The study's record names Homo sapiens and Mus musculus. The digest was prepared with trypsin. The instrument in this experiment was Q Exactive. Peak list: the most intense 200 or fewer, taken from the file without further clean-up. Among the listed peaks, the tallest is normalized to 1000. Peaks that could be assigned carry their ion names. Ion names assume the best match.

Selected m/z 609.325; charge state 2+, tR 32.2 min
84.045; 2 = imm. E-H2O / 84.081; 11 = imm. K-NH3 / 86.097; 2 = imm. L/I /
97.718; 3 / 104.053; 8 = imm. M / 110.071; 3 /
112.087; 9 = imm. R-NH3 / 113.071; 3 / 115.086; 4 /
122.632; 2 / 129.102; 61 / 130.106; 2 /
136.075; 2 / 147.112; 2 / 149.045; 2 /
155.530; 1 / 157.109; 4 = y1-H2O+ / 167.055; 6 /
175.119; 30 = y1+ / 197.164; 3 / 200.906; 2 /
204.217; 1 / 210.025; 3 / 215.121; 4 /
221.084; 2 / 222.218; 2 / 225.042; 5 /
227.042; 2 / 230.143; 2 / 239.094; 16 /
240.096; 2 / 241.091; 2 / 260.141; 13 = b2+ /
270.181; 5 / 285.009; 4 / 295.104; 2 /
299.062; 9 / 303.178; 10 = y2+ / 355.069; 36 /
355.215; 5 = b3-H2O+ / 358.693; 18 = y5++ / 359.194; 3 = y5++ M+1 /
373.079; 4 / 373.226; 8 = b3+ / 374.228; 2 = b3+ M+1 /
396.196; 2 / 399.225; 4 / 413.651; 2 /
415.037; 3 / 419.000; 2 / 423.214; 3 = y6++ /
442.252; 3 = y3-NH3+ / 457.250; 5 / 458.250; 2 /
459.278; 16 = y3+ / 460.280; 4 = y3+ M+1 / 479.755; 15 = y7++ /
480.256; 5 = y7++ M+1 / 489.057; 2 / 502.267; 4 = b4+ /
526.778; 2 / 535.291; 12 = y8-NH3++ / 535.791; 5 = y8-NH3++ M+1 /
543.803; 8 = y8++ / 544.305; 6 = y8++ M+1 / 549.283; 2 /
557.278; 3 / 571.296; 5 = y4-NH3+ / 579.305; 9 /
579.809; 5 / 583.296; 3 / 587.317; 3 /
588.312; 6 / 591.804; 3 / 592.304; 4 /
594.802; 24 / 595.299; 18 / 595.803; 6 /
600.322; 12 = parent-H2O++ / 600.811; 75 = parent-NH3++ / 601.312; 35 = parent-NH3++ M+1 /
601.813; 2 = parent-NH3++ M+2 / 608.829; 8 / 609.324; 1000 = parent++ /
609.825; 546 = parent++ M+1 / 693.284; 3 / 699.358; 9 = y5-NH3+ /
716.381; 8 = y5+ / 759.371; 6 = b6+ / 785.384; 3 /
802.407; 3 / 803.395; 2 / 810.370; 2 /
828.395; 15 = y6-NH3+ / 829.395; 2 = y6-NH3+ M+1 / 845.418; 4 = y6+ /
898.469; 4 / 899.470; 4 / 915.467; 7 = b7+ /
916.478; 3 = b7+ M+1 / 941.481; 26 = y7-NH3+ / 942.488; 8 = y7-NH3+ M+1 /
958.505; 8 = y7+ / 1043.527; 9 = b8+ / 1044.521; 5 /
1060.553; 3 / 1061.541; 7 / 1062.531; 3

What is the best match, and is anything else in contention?
MKLEQERQR [confident, 99%]

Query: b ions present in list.
b2, b3, b4, b6, b7 and b8.

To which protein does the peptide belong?
Arginine and glutamate-rich protein 1 (ARGLU1, Q9NWB6, Homo sapiens), residues 238 to 246 (shared; other genes: 1).

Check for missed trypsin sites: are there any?
2 missed, following K2 and R7.

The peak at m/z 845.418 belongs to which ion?
For m/z 845.418, the assignment is y6+: the last 6 residues (EQERQR), charge 1+.